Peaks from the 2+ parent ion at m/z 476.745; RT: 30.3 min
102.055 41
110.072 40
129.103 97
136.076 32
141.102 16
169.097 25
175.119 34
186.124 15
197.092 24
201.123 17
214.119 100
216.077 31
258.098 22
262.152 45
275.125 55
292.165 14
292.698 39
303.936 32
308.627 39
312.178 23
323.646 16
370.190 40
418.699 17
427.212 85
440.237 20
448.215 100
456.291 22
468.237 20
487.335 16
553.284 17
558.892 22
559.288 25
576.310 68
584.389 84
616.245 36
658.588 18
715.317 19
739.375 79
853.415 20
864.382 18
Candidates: {"VNYKGESR": 0.99}
Chemical formula: C40H65N13O14
Explained intensity: 51%
Bond coverage: 6 of 7
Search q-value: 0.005
Residues whose order the peaks leave open: G5-E6
Annotation: 102.055 (Imm-E) | 136.076 (Imm-Y) | 175.119 (y1) | 186.124 (a2) | 197.092 (b2-17) | 214.119 (b2) | 262.152 (y2) | 292.165 (int(YK)) | 370.190 (y6(2+)) | 418.699 (y7-17(2+)) | 427.212 (y7(2+)) | 448.215 (y4) | 468.237 (precursor-17(2+)) | 559.288 (y5-17) | 576.310 (y5) | 739.375 (y6) | 853.415 (y7)

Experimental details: The biological material was derived from Mus musculus. Sample details: genotype: wild type; health: healthy. Peptides were generated by digestion with trypsin. Fragment spectra were generated by HCD and measured on Q Exactive HF-X.